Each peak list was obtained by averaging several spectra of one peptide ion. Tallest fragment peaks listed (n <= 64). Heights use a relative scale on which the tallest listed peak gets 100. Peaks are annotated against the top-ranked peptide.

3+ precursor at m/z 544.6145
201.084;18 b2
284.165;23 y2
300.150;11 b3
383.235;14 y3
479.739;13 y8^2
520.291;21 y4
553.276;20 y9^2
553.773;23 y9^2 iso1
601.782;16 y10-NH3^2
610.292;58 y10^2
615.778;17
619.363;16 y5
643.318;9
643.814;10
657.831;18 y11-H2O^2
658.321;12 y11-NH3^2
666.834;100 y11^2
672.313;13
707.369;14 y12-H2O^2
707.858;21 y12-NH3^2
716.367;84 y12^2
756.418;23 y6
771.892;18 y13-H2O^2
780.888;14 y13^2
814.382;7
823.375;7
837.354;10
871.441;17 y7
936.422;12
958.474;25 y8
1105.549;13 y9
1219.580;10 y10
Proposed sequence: AEVLNFSDHVHVHK (99%)
Chemical formula: C73H110N22O21
Matched intensity: 87%
Cleavages seen: 12 of 13
Order taken from the database: H13-K14

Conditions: Material from Zea mays was analysed. Peptide fragmentation: CID.